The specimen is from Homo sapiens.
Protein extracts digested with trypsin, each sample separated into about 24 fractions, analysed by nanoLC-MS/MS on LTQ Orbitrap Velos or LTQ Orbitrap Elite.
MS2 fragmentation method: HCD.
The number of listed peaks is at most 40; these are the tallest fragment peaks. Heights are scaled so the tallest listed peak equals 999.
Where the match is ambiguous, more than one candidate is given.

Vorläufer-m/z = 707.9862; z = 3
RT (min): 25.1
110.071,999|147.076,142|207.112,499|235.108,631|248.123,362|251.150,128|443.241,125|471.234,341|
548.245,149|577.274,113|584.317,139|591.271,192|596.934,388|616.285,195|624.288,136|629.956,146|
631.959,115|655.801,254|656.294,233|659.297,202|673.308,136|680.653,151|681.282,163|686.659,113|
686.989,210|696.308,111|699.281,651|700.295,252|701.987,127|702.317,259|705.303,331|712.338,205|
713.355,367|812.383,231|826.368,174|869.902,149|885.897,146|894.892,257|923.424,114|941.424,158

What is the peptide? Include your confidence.
  SFVHLEPM[+15.9949]SHELPC[+57.0215]GHTQ, 99%

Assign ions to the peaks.
| m/z | ion |
|---|---|
| 147.076 | y(1) |
| 248.123 | y(2) |
| 699.281 | y(6) |
| 812.383 | y(7) |
| 941.424 | y(8) |
| 705.303 | y(12)(2+) |
| 826.368 | y(14)(2+) |
| 894.892 | y(15)(2+) |
| 596.934 | y(15)(3+) |
| 629.956 | y(16)(3+) |
| 235.108 | b(2) |
| 471.234 | b(4) |
| 584.317 | b(5) |
| 713.355 | b(6) |
| 591.271 | b(10)(2+) |
| 655.801 | b(11)(2+) |
| 712.338 | b(12)(2+) |
| 681.282 | y(6)-18 |
| 696.308 | y(12)-18(2+) |
| 885.897 | y(15)-18(2+) |
| 207.112 | a(2) |
| 443.241 | a(4) |
| 701.987 | p-18(3+) |
| 702.317 | p-17(3+) |
| 251.150 | internal HL |
| 110.071 | Imm-H |